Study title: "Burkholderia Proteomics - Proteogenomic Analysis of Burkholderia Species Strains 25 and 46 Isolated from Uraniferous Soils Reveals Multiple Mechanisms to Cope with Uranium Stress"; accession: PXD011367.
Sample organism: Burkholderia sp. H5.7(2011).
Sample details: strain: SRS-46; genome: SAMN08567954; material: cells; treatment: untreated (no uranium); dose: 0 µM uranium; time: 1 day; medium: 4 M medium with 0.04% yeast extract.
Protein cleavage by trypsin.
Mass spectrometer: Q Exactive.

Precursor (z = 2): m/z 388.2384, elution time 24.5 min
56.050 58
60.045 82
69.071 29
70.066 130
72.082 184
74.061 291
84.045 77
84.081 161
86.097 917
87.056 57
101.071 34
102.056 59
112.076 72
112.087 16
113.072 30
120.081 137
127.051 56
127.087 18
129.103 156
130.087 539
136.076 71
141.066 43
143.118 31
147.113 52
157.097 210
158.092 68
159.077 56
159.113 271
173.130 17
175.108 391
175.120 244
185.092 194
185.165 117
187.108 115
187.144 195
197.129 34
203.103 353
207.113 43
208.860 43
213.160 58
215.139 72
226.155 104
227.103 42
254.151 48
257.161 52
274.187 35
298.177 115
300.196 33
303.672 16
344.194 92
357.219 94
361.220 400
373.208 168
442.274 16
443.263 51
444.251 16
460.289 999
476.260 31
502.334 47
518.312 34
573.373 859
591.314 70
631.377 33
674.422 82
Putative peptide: TTAITLR
Estimated probability: 90%
Monoisotopic mass: 774.4600 Da
Mass error: +3.0 ppm
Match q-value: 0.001
Source protein: Monooxygenase (VL15_11170, A0A0J6A0G8)
Observed mass: 774.462 Da
Annotated peaks: 175.120 y1, 502.334 y4, 573.373 y5, 674.422 y6, 203.103 b2, 158.092 y1-NH3, 185.092 b2-H2O, 74.061 a1, 175.108 a2, 86.097 imm(L/I), 112.087 imm(R-NH3)